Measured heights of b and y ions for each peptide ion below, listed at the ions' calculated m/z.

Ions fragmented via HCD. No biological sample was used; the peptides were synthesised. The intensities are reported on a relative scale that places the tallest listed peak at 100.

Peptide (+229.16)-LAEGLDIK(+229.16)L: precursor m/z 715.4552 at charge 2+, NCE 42
132.102:2 y(1)
343.254:100 b(1)
414.291:46 b(2)
489.360:48 y(2)
543.334:35 b(3)
544.332:11 y(8)++
600.355:25 b(4)
602.444:54 y(3)
649.908:6 b(8)++
713.440:11 b(5)
717.471:13 y(4)
828.466:71 b(6)
887.576:13 y(6)
941.551:11 b(7)
1016.619:5 y(7)
1087.656:11 y(8)

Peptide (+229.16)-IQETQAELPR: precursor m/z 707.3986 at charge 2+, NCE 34
175.119:25 y(1)
272.172:43 y(2)
343.254:74 b(1)
385.256:80 y(3)
471.313:30 b(2)
514.298:7 y(4)
585.336:13 y(5)
600.355:37 b(3)
701.403:17 b(4)
713.394:9 y(6)
814.442:39 y(7)
829.462:26 b(5)
900.499:24 b(6)
943.484:25 y(8)
1029.541:100 b(7)
1071.543:82 y(9)
1142.625:47 b(8)
1239.678:9 b(9)

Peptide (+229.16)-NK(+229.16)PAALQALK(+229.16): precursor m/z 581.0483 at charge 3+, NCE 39
245.184:2 y(2)++
344.213:17 b(1)
344.731:2 y(4)++
351.239:43 b(2)++
376.276:62 y(1)
399.766:4 b(3)++
435.284:49 b(4)++
470.803:100 b(5)++
472.311:3 y(7)++
489.360:45 y(2)
520.837:1 y(8)++
527.345:60 b(6)++
560.397:69 y(3)
591.374:87 b(7)++
626.893:44 b(8)++
683.435:11 b(9)++
688.456:38 y(4)
699.466:10 y(9)++
701.471:11 b(2)
801.540:17 y(5)
869.561:4 b(4)
872.577:9 y(6)
940.598:10 b(5)
943.614:5 y(7)
1040.667:23 y(8)
1053.682:7 b(6)
1181.741:4 b(7)
1252.778:3 b(8)

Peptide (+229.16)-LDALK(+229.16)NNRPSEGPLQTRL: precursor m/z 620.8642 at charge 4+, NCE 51
132.102:6 y(1)
288.203:9 y(2)
343.254:23 b(1)
389.251:9 y(3)
458.281:100 b(2)
461.954:2 b(8)+++
500.334:23 b(5)++
517.309:14 y(4)
529.318:52 b(3)
557.355:13 b(6)++
566.330:9 b(11)+++
585.337:14 b(12)+++
614.377:22 b(7)++
617.688:5 b(13)+++
627.352:3 y(11)++
630.393:8 y(5)
642.402:19 b(4)
655.383:2 b(14)+++
727.446:6 y(6)
784.468:20 y(7)
848.991:3 b(11)++
877.502:3 b(12)++
913.510:5 y(8)
1000.542:5 y(9)
1097.595:12 y(10)